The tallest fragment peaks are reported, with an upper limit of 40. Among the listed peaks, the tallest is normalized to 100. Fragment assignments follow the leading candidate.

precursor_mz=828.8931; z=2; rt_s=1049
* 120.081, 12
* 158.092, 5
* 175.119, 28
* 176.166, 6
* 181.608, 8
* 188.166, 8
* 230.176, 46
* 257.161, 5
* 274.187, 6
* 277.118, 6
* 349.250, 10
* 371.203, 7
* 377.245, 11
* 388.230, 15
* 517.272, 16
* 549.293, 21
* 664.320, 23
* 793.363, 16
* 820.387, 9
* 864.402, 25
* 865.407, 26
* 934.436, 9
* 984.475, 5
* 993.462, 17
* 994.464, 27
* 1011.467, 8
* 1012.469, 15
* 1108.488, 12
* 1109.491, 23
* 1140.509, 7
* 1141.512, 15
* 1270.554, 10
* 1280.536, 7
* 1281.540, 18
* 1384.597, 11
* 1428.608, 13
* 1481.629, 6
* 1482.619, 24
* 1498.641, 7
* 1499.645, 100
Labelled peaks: y1 +R 175.119; y2 +V 274.187; y3 +N 388.230; y4 +E 517.272; y8 993.462; y9 +D 1108.488; y11 +GD 1280.536; b1 +[TMT6plex]-F 377.245; b3 +GD 549.293; b4 +D 664.320; b5 +E 793.363; b6 +A 864.402; b7 +F 1011.467; b8 +E 1140.509; y1-NH3 158.092; y2-NH3 257.161; y3-NH3 371.203; a1 349.250; precursor-NH3²⁺ 820.387; int. FE 277.118; Imm-F 120.081; b6+i 865.407
Candidates, best first:
#1 [TMT6plex]-FGDDEAFEENVR | 99%
Monoisotopic mass: 1655.7630 Da; Explained intensity: 46%; Protein match: Aconitate hydratase A (acnA, P25516); Residues: 136-147; Protein's organism: Escherichia coli; Measured neutral mass: 1655.772 Da; Order not fixed by the main ion series: G2-D3

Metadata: Taxon: Escherichia coli. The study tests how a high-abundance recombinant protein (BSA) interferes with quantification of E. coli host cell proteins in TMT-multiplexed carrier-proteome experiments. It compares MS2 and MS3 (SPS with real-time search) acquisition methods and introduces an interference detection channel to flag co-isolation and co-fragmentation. Sample conditions: strain: DH5-alpha; material: cell lysate digest; medium: LB broth. The protease here was trypsin. Spectra were acquired by HCD fragmentation; the instrument was Orbitrap Fusion.